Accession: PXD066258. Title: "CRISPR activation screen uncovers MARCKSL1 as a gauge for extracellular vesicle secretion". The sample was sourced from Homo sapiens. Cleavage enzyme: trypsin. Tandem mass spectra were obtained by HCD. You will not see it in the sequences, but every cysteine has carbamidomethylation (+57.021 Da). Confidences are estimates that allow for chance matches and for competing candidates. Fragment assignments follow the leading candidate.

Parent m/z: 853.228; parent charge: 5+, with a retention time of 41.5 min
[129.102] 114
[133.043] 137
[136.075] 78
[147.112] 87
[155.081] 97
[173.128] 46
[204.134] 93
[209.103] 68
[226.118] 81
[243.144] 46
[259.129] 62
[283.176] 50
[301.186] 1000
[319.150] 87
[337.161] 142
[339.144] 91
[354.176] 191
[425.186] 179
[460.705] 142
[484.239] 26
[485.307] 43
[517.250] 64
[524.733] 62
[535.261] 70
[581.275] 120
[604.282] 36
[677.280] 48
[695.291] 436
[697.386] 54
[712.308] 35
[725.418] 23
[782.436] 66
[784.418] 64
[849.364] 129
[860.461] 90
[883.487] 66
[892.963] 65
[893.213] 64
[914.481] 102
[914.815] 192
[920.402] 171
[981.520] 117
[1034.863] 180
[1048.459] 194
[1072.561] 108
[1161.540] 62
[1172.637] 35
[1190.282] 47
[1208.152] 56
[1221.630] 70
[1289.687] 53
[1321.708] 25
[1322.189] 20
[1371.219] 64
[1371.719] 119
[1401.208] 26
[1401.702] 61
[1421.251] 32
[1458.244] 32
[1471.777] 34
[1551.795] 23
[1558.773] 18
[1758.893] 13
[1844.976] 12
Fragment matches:
147.112 y1 +K
204.134 y2 +G
301.186 y3 +P
485.307 y5 +AI
697.386 y7 +PD
784.418 y8 +S
1172.637 y22++
1208.152 y23++ +A
1289.687 y24++ +Y
1371.219 y25++ +Y
914.481 y25+++
209.103 b2 +HA
337.161 b3 +Q
535.261 b5 +PT
695.291 b6 +C
849.364 b8 +PG
425.186 b8++
920.402 b9 +A
460.705 b9++
1048.459 b10 +Q
524.733 b10++
1161.540 b11 +L
581.275 b11++
129.102 y1-H2O
283.176 y3-H2O
319.150 b3-H2O
517.250 b5-H2O
259.129 b5-H2O++
677.280 b6-H2O
339.144 b6-H2O++
155.081 internal-PG
226.118 internal-QP
354.176 internal-PGAQ
133.043 immonium C(cam)
136.075 immonium Y
914.815 y25+++ isotope
1371.719 y25++ isotope
Sequences that fit:
* HAQPTCPGAQLCTVYYASLNFRDIMLATGKLSPDAIPGK - near certain, 99%
Modifications: only the fixed ones
Protein: Fatty acid synthase (FASN, P49327)
Position in protein: 1553-1591